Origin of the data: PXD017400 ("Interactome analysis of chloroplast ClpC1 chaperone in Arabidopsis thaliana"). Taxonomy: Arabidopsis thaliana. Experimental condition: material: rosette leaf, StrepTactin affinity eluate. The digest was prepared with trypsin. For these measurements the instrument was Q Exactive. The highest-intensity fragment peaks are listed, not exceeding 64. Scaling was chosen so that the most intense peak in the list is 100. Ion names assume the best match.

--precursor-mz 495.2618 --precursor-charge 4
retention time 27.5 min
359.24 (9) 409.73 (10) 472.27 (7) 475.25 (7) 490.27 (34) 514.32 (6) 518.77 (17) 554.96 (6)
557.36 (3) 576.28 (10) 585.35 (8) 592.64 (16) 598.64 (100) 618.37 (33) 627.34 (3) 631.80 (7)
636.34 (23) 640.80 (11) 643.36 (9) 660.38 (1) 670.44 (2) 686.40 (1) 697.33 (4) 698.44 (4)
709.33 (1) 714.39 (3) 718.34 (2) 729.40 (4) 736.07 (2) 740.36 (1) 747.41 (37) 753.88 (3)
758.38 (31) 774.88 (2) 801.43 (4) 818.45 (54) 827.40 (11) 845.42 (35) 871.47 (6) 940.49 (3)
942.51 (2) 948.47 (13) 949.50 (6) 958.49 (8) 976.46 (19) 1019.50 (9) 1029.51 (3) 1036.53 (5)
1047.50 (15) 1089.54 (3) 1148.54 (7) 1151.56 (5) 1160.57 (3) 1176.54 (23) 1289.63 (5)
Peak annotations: 359.24 [y(3) +LAR], 490.27 [y(4) +M], 618.37 [y(5) +K], 747.41 [y(6) +E], 818.45 [y(7) +A], 409.73 [y(7)²⁺], 949.50 [y(8) +M], 475.25 [y(8)²⁺], 1036.53 [y(9) +S], 518.77 [y(9)²⁺], 1151.56 [y(10) +D], 576.28 [y(10)²⁺], 640.80 [y(11)²⁺ +E], 697.33 [y(12)²⁺ +L], 753.88 [y(13)²⁺ +L], 554.96 [y(14)³⁺ +R], 598.64 [y(15)³⁺ +M], 636.34 [y(16)³⁺ +I], 472.27 [b(4)], 585.35 [b(5) +L], 698.44 [b(6) +L], 942.51 [b(8) +ED], 1160.57 [b(10) +SM], 729.40 [y(6)-H2O], 801.43 [y(7)-NH3], 1019.50 [y(9)-NH3], 631.80 [y(11)-H2O²⁺], 557.36 [a(5)], 670.44 [a(6)], 514.32 [internal IMRL]
Hits:
- AIMRLLEDSMAEKMLAR (0.99)
Modifications: none | Molecular formula: C83H148N24O25S3 | Precursor mass error: -1.4 ppm | Matched intensity: 66% | Backbone bonds with an ion: 14 of 16 | Precursor neutral mass: 1977.018 Da | Order taken from the database: L15-R17